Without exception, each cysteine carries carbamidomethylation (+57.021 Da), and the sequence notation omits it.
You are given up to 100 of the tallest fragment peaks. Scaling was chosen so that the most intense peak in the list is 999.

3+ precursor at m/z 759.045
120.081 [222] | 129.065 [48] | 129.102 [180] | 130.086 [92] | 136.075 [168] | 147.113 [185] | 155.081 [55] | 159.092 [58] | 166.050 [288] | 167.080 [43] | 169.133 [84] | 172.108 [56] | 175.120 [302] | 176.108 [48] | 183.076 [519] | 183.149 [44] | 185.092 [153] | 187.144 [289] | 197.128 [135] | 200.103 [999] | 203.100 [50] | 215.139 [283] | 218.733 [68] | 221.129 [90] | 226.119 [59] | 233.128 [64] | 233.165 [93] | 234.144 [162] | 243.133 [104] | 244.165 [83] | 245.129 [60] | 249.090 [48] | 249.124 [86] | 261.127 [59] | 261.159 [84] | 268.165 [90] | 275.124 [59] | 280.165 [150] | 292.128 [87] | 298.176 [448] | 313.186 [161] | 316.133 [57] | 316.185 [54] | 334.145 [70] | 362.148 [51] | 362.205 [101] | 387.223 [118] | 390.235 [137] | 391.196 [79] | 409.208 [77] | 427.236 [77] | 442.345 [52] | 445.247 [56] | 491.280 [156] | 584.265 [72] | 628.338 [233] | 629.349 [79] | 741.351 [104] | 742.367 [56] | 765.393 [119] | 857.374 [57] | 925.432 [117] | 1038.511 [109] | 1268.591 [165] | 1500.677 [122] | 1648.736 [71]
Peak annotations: 147.113 [y1], 234.144 [y2], 390.235 [y4], 491.280 [y5], 628.338 [y6], 765.393 [y7], 925.432 [y8], 1038.511 [y9], 1268.591 [y11], 1500.677 [y13], 200.103 [b2], 313.186 [b3], 129.102 [y1-H2O], 130.086 [y1-NH3], 316.185 [y3-NH3], 183.076 [b2-NH3], 172.108 [a2], 185.092 [int. TT-H2O], 187.144 [int. LT-CO], 197.128 [int. LT-H2O], 203.100 [int. TT], 215.139 [int. LT], 221.129 [int. FT-CO], 233.165 [int. IF-CO], 243.133 [int. EL], 249.124 [int. FT], 261.159 [int. IF], 275.124 [int. HH], 316.133 [int. TMT-H2O], 334.145 [int. TMT], 362.205 [int. TIF], 120.081 [immonium F]
Suggested sequence: AQLTTIFTMTELCHHTGVSK (99%)
PTMs: only the fixed ones | Calculated monoisotopic mass: 2274.1137 Da | Intensity explained: 62% | Backbone bonds with an ion: 12 of 19 | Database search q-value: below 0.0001 | Source protein: Chaperone-modulator protein (cbpM, B4ET69) | Organism: Proteus mirabilis | Neutral mass: 2274.113 Da | Order not fixed by the main ion series: A1-Q2, T4-F7, T8-M9, T10-E11, G17-V18

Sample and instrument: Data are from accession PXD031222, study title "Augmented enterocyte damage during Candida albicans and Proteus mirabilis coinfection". Species in the dataset: Candida albicans and Proteus mirabilis HI4320. The sample: strain: HI4320; medium: KBM cell culture medium; treatment: none (unconditioned medium); time: 5 h. Protease used: trypsin. Source instrument: Q Exactive HF.